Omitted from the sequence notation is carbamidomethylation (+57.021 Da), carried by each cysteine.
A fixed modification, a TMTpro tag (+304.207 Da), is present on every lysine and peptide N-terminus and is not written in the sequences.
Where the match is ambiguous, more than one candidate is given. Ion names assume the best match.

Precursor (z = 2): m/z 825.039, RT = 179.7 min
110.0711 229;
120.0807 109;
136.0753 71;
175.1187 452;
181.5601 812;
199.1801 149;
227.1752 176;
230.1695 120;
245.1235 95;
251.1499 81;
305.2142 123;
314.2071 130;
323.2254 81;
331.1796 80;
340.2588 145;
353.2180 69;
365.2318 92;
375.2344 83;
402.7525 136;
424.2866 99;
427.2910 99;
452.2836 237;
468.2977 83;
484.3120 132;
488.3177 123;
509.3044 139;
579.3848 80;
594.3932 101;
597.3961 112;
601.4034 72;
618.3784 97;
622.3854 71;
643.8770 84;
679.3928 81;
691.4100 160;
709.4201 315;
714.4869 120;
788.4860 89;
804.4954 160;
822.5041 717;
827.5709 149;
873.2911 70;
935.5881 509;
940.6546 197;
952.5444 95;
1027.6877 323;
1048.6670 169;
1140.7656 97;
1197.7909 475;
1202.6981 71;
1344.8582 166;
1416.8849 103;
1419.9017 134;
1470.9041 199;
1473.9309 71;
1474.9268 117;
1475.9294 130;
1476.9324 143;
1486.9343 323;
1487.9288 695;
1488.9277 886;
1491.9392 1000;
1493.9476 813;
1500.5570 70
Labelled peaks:
mz,ion
822.50,b5
935.59,b6
1197.79,y11
175.12,y1
1027.69,y9
709.42,b4
452.28,b1
940.65,y8
1048.67,b7
804.50,b5-H2O
691.41,b4-H2O
827.57,y7
340.26,int(LLL)
509.30,b2
314.21,int(LSL)
305.21,whole tag
488.32,y4
714.49,y6
120.08,F immonium
594.39,a3
424.29,a1
427.29,int(LSLL)
1140.77,y10
245.12,y2-NH3
375.23,y3
601.40,y5
622.39,b3
Putative IDs:
- FGLSLLLILLSR | 0.99
Mods: only the fixed ones | Elemental formula: C73[13C]7H138N16[15N]2O18 | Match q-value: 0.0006 | Protein match: Protein PAT1 homolog 1 (PATL1, Q86TB9) | Neutral mass: 1648.063 Da | Stretches of unproven order: L10-S11

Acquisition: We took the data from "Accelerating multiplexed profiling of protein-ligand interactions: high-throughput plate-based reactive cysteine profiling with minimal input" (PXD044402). The sample derives from Homo sapiens. The sample: strain: HEK293T; material: cell lysate; extract: DBIA-labelled cysteine peptides, streptavidin enrichment. Protease used: trypsin. Instrument: Orbitrap Eclipse; fragmentation: HCD.